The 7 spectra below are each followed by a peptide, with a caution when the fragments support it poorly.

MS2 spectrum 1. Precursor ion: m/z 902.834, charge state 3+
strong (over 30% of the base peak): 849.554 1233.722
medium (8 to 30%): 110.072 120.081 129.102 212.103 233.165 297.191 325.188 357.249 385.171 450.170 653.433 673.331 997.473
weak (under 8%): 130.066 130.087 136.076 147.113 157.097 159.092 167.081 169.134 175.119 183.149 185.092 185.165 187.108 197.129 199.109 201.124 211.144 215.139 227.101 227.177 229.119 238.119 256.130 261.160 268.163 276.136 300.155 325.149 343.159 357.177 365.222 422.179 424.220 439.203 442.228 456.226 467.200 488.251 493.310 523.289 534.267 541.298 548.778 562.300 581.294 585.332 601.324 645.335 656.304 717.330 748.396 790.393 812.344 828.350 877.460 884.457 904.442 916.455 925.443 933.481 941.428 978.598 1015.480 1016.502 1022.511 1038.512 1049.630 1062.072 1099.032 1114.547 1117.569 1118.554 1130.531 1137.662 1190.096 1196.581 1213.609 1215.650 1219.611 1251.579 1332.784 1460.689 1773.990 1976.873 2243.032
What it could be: {"LFPNLYGQPSASVVPSAEPVPAKPLK": "secure, 99%"}
Backbone bonds with an ion: 13 of 25
Matched peaks:
mz,ion
147.113,y1+
357.249,y3+
653.433,y6+
849.554,y8+
978.598,y9+
1049.630,y10+
1233.722,y12+
1332.784,y13+
1773.990,y18+
261.160,b2+
585.332,b5+
748.396,b6+
933.481,b8+
1117.569,b10+
129.102,y1-H2O+
130.087,y1-NH3+
916.455,b8-NH3+
1215.650,b24-NH3++
233.165,a2+
157.097,internal PS-CO
167.081,internal PS-H2O
169.134,internal VP-CO
183.149,internal PL-CO
185.092,internal PS
187.108,internal SV
197.129,internal VP
199.109,internal EP-CO
211.144,internal PL
212.103,internal PN
227.101,internal EP
238.119,internal PSA-H2O
256.130,internal PSA
268.163,internal VPA
297.191,internal PAK
325.188,internal PNL
343.159,internal PSAS
385.171,internal PSAE
442.228,internal PSASV
488.251,internal PNLY
493.310,internal PVPAK
541.298,internal PSASVV
581.294,internal PSAEPV
673.331,internal PNLYGQ
120.081,immonium F
136.076,immonium Y

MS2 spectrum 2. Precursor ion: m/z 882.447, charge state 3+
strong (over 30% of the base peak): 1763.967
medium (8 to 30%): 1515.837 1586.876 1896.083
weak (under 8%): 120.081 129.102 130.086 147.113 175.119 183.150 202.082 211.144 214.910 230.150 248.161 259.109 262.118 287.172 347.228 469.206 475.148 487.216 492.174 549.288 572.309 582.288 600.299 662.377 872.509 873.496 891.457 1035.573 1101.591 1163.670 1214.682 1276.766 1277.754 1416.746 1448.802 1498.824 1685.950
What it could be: {"(ac)-SFNDDEPIVAPPNSGPRPTPIVAGR": "uncertain, 60%"}
Matched peaks:
mz,ion
175.119,y1+
1515.837,y15+
1586.876,y16+
1685.950,y17+
1896.083,y19+
1498.824,y15-NH3+
259.109,b2-H2O+
492.174,internal FNDD
120.081,immonium F

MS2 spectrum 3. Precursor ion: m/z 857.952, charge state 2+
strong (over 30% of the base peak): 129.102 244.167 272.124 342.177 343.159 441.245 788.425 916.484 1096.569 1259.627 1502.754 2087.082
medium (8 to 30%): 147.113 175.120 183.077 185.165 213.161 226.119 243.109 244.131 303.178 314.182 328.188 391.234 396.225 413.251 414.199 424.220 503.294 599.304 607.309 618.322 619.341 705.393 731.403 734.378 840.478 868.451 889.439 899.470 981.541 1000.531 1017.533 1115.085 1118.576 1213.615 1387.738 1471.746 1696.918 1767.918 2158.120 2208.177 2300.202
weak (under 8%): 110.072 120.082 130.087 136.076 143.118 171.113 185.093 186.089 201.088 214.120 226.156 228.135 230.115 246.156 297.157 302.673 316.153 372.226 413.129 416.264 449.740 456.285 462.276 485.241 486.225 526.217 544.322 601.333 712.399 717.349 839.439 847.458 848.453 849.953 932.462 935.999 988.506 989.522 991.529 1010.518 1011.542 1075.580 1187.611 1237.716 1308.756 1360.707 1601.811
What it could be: {"LVDKYDLYGSVAFPK": "secure, 99%"}
Backbone bonds with an ion: 12 of 14
Matched peaks:
mz,ion
147.113,y1+
244.167,y2+
391.234,y3+
462.276,y4+
705.393,y7+
868.451,y8+
981.541,y9+
1096.569,y10+
1259.627,y11+
1387.738,y12+
1502.754,y13+
1601.811,y14+
213.161,b2+
328.188,b3+
456.285,b4+
619.341,b5+
734.378,b6+
847.458,b7+
1010.518,b8+
1471.746,b13+
129.102,y1-H2O+
130.087,y1-NH3+
226.156,y2-H2O+
544.322,y5-NH3+
601.333,b5-H2O+
717.349,b6-NH3+
618.322,b11-H2O++
185.165,a2+
226.119,internal GSV-H2O
244.131,internal GSV
120.082,immonium F
136.076,immonium Y

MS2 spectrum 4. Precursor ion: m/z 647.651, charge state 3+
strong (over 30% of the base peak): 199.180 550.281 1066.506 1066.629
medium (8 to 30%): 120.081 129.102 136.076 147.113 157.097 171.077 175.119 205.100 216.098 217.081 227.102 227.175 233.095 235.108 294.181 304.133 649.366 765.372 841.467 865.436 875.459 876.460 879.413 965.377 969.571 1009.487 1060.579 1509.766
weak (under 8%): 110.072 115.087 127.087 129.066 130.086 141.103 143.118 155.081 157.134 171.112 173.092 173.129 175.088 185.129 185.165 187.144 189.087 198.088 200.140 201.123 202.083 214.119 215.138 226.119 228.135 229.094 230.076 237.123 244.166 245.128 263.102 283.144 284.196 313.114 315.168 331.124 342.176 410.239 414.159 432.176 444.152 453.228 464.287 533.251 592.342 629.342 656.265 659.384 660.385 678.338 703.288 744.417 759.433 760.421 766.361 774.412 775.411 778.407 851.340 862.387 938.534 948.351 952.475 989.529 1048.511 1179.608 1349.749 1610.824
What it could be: {"TDNTC(cam)GPEPPLVDRIEK": "secure, 99%"}
Backbone bonds with an ion: 8 of 16
Matched peaks:
mz,ion
147.113,y1+
759.433,y6+
969.571,y8+
1066.629,y9+
1349.749,y12+
1509.766,y13+
1610.824,y14+
217.081,b2+
331.124,b3+
432.176,b4+
129.102,y1-H2O+
130.086,y1-NH3+
313.114,b3-H2O+
414.159,b4-H2O+
189.087,a2+

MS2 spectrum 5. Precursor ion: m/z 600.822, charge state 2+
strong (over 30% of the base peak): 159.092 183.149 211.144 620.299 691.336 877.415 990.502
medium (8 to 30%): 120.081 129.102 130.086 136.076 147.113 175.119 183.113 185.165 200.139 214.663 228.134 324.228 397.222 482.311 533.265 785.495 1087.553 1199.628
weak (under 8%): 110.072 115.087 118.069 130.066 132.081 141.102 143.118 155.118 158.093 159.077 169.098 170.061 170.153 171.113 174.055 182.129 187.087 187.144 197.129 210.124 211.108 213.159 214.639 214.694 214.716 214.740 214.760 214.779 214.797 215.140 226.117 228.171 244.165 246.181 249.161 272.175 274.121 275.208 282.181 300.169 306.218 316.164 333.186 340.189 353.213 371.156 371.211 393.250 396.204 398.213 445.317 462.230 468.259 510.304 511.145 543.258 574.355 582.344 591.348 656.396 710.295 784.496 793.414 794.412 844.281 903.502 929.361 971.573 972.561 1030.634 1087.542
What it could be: {"LPLWASAESAR": "secure, 99%"}
Backbone bonds with an ion: 9 of 10
Matched peaks:
mz,ion
175.119,y1+
333.186,y3+
462.230,y4+
533.265,y5+
620.299,y6+
691.336,y7+
877.415,y8+
990.502,y9+
1087.553,y10+
211.144,b2+
324.228,b3+
510.304,b4+
158.093,y1-NH3+
316.164,y3-NH3+
306.218,b3-H2O+
183.149,a2+
482.311,a4+
159.077,internal AS
272.175,internal LW-CO
300.169,internal LW
397.222,internal PLW
468.259,internal PLWA
159.092,immonium W

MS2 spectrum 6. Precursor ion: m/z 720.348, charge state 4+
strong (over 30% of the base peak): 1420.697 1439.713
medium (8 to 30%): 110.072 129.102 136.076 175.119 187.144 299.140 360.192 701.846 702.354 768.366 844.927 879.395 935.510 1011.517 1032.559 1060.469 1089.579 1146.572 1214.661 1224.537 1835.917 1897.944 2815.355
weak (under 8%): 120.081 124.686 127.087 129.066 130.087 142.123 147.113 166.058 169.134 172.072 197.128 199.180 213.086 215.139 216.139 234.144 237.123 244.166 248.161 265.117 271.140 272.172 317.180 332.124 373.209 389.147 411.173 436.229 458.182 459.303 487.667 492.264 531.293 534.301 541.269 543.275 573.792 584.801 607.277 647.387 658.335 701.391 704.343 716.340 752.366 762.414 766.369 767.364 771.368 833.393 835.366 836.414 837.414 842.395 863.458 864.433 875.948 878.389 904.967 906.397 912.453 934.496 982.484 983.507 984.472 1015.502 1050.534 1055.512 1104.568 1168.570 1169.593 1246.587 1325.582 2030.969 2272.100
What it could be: {"RLENFGFIQSRPGGEFHANNPEM(ox)SK": "probable, 90%"}
Backbone bonds with an ion: 9 of 24
Matched peaks:
mz,ion
147.113,y1+
234.144,y2+
607.277,y5+
835.366,y7+
906.397,y8+
864.433,b7+
844.927,b15++
1835.917,b16+
658.335,b17+++
2272.100,b20+
833.393,b22+++
129.102,y1-H2O+
130.087,y1-NH3+
317.180,y3-CH4SO+
543.275,y5-CH4SO+
771.368,y7-CH4SO+
842.395,y8-CH4SO+
878.389,y16-H2O++
127.087,b2-NH3++
836.414,b15-NH3++
704.343,parent-CH4SO++++
110.072,immonium H
120.081,immonium F

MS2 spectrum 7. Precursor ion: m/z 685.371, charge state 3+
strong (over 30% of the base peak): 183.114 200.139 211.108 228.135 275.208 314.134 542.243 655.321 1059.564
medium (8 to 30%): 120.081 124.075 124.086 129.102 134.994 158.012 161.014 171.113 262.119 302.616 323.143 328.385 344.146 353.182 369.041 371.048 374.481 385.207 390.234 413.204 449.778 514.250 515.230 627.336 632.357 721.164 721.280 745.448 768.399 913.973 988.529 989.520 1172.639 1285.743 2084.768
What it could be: {"INPTDVEIIANELELDKK": "secure, 99%"}
Backbone bonds with an ion: 9 of 17
Matched peaks:
mz,ion
275.208,y2+
390.234,y3+
632.357,y5+
745.448,y6+
988.529,y8+
1059.564,y9+
1172.639,y10+
1285.743,y11+
913.973,y16++
228.135,b2+
129.102,y1-H2O+
211.108,b2-NH3+
200.139,a2+
314.134,internal PTD
344.146,internal DVE
413.204,internal PTDV
542.243,internal PTDVE

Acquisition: organism=Brachypodium distachyon. Protease used: trypsin. Instrument | Q Exactive HF. These are deconvoluted peaks, so an ion of higher charge, the precursor included, can appear at its 1+ m/z.